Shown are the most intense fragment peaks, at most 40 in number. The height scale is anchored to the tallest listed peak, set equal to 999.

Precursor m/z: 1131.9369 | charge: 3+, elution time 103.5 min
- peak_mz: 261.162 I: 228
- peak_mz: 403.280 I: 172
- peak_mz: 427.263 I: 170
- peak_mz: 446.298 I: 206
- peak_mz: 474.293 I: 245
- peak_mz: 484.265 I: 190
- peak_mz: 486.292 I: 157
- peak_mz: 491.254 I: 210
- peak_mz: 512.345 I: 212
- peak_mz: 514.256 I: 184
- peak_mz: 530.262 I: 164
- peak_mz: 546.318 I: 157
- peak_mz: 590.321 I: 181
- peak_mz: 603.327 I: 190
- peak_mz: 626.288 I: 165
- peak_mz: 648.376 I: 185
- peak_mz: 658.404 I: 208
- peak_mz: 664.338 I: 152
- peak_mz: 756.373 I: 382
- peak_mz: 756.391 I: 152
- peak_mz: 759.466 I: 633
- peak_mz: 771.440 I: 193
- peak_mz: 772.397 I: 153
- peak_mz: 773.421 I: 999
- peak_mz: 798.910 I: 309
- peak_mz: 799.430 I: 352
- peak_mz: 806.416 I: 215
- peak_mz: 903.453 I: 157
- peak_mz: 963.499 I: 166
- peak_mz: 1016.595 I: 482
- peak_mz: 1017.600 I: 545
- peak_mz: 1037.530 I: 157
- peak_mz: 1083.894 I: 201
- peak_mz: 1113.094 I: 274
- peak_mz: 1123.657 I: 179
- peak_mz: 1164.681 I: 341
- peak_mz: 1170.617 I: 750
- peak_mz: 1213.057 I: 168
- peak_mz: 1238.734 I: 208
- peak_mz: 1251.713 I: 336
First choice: LFIGNLDPATQPAELSELFSAYGSILEASVIK
P(correct): 0.90
Chemical formula: C156H245N35O49
Precursor mass error: +3.9 ppm
Share of listed intensity explained: 42%
From protein: RRM domain-containing protein (KXQ929_LOCUS47771, A0A820KL29)
Position in protein: 12-43
Order taken from the database: L1-F2, I3-L6, P8-Q11, P12-E17, L18-Y22, G23-I25, L26-A28, S29-K32
Annotation:
261.162 → b(2)
446.298 → y(4)
658.404 → b(6)
756.391 → b(7)-NH3
759.466 → y(7)
773.421 → b(7)
799.430 → y(15)++
1016.595 → y(10)
1017.600 → y(10) iso1
1170.617 → b(11)

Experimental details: The sample was sourced from Adineta vaga. Sample conditions: material: whole animal soluble protein extract. The protease here was trypsin. The instrument was timsTOF Pro.